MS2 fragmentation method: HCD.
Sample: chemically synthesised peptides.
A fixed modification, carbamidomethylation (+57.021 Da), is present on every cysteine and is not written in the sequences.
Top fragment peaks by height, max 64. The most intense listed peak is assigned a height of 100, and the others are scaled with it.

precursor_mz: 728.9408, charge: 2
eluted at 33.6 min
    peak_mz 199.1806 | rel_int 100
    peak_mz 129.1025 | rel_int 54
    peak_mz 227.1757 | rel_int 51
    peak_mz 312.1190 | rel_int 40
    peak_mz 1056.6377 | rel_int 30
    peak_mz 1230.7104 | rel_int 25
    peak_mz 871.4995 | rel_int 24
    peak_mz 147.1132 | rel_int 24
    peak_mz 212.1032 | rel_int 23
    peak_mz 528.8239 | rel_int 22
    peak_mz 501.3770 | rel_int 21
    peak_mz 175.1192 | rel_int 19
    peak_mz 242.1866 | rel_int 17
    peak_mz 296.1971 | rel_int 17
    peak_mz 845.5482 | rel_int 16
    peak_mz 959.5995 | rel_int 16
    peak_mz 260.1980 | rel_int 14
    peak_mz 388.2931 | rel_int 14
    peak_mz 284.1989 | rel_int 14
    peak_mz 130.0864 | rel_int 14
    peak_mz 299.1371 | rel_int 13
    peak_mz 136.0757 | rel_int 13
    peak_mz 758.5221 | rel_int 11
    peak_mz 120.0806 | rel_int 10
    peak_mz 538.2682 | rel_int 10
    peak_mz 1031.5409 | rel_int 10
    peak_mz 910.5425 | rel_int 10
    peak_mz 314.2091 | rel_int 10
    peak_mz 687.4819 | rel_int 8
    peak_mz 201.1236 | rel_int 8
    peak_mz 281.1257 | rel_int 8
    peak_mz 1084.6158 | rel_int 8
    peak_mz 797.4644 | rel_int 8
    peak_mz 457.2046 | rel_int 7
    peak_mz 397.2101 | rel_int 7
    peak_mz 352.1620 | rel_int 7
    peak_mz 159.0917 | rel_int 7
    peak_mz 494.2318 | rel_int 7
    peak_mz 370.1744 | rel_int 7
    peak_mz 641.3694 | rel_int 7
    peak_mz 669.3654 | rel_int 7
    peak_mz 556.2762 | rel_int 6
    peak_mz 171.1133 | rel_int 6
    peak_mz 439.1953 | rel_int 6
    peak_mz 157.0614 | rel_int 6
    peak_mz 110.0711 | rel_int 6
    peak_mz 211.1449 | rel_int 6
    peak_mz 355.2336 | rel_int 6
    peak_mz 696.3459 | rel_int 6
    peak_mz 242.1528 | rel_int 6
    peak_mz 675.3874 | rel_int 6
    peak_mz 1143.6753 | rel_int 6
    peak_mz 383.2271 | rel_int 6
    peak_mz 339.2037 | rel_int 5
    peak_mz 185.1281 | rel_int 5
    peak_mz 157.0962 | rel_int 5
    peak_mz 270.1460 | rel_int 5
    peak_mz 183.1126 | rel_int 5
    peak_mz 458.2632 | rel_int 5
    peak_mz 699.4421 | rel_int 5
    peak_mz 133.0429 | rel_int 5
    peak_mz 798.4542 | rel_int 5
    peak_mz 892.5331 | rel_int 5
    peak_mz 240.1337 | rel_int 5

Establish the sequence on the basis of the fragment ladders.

The uncharged mass of the precursor at m/z 728.9408 (2+) is 1455.867 Da.

y ladder from the C-terminus, baseline water + proton = 19.018:
y1 147.1132: +128.0954 = K
y2 260.1980: +113.0848 = L/I
y3 388.2931: +128.0951 = K
y4 501.3770: +113.0839 = L/I
y6 687.4819: +186.1049 = tentatively S + V, order unknown
y7 758.5221: +71.0402 = A
y8 845.5482: +87.0261 = S
y9 959.5995: +114.0513 = N
y10 1056.6377: +97.0382 = P
y11 1143.6753: +87.0376 = S
y12 1230.7104: +87.0351 = S
Whole peptide (MH+) minus the last y ion: 226.16 = maybe L/I + L/I

b ladder (N-terminus first), start = proton (1.007):
b2 227.1757: +226.1684 = maybe L/I + L/I
b3 314.2091: +87.0334 = S

Combined: {226.1684}SSPNSA{186.1049}LKLK. These steps give only the mass of each gap. Each L may be isoleucine.

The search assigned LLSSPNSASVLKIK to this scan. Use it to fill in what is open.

LL weighs 226.168, for the gap of 226.1684.
SV weighs 186.100, for the gap of 186.1049.
Whole peptide: calculated 1455.866 Da, measured 1455.867.

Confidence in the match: 99%
Matched peaks: a2 (199.1806) | y1-H2O (129.1025) | b2 (227.1757) | y10 (1056.6377) | y12 (1230.7104) | y1 (147.1132) | PN internal (212.1032) | y10++ (528.8239) | y4 (501.3770) | y2-H2O (242.1866) | b3-H2O (296.1971) | y8 (845.5482) | y9 (959.5995) | y2 (260.1980) | y3 (388.2931) | y1-NH3 (130.0864) | SPN internal (299.1371) | y7 (758.5221) | b3 (314.2091) | y6 (687.4819) | LS internal (201.1236) | SPN-H2O internal (281.1257) | PNSAS internal (457.2046) | PNSA internal (370.1744) | PNSASV internal (556.2762) | y11 (1143.6753) | b4-H2O (383.2271) | LS-H2O internal (183.1126)